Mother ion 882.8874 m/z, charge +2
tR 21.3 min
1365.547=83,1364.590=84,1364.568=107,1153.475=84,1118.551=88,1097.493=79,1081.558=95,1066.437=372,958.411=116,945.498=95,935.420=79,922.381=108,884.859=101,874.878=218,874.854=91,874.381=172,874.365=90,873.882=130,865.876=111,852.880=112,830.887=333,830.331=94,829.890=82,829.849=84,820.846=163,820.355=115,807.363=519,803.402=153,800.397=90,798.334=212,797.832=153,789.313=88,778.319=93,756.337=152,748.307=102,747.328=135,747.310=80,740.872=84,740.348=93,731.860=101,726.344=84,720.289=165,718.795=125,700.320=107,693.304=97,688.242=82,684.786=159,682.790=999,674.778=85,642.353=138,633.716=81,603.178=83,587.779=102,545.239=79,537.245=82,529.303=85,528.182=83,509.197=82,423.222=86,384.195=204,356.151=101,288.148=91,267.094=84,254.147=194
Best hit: GLTEPNSGSDPSSMETR (prob. 90%)
Molecular formula: C69H113N21O31S | Monoisotopic mass: 1763.7632 Da | Mass error: -1.7 ppm | Matched intensity: 40% | Backbone bonds with an ion: 7 of 16 | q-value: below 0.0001 | Protein's organism: Homo sapiens | Observed mass: 1763.760 Da | Peptide ends: one end was not made by the enzyme
Assignments: 254.147 is b3-H2O | 682.790 is y13^2 | 747.310 is y14^2 | 789.313 is y15-NH3^2 | 797.832 is y15^2 | 798.334 is y15^2 iso1 | 807.363 is y7 | 873.882 is p-H2O^2 | 874.381 is p-NH3^2 | 874.878 is p-NH3^2 iso1 | 922.381 is y8 | 958.411 is b10 | 1066.437 is y10 | 1153.475 is y11 | 1364.568 is y13

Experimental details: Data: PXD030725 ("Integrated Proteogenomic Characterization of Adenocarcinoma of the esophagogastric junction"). Organism: Homo sapiens. Recorded for this sample: material: esophagogastric junction tissue. Protease for the digest: trypsin. MS instrument: autoflex.